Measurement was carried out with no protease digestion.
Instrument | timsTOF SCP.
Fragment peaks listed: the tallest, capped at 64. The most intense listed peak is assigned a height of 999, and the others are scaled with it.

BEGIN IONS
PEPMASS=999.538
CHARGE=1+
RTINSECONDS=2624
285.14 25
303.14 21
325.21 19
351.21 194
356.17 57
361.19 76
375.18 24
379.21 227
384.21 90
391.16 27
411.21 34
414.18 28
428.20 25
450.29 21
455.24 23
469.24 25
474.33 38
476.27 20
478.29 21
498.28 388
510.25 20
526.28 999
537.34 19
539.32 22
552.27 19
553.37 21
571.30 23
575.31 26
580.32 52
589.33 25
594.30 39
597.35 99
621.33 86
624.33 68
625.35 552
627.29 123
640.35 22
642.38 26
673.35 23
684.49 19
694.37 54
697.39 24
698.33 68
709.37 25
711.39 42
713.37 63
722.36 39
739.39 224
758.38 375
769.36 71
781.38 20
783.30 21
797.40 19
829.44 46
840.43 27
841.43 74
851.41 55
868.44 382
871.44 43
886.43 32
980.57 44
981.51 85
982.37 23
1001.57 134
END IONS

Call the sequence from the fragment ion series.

Precursor neutral mass is 998.531 Da (m/z 999.538, charge state 1+).

y series read C-terminus first; origin at water plus a proton (19.018):
y 375.18: +356.16 = a gap that this step does not resolve
y 621.33: +246.15 = maybe F + V; order not shown
y 758.38: +137.05 = H
Last y ion to MH+: 241.16 = maybe L/I + Q; order not shown

b series, N-terminal residue first, counted from a proton (1.007):
b 379.21: +378.20 = a gap that this step does not resolve
b 526.28: +147.07 = F
b 625.35: +99.07 = V
b 739.39: +114.04 = N
b 868.44: +129.05 = E
Interval from the last b ion to the full peptide (MH+ less H2O): 113.09 = L/I

Reading, N- to C-terminus: [241.16]HFVNEL (unresolved stretches are given as masses). Each L may be isoleucine.

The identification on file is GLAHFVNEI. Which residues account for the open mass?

Gap 241.16 -> GLA (241.143)
Total: 998.519 Da calculated, 998.531 Da from the precursor.

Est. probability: 99%
Assignments: y3 375.18, y5 621.33, y6 758.38, b4 379.21, b5 526.28, b6 625.35, b7 739.39, b8 868.44, b4-H2O 361.19, b7-NH3 722.36, b8-NH3 851.41, a4 351.21, a5 498.28, a6 597.35, a7 711.39, a8 840.43, precursor-H2O 981.51, internal-HF 285.14, internal-AHF 356.17, internal-HFV 384.21, internal-AHFV 455.24